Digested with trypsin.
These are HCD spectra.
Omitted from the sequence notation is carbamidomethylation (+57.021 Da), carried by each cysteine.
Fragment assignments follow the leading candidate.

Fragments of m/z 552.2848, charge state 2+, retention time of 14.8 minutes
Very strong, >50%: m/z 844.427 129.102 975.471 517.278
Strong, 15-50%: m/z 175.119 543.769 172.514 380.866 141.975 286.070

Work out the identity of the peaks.
175.119 -> y1 +R | 517.278 -> y4 +VNE | 844.427 -> y7 +NNV | 975.471 -> y8 +M | 543.769 -> p-17^2

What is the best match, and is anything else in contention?
KMNNVVNER
Confidence in the match: firm
Close rivals: none close

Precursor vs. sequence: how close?
The calculated value is m/z 552.2849, and the resulting error is -0.3 ppm.

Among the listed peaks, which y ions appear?
y1, y4, y7 and y8.

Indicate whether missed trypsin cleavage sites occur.
1 found, after K1.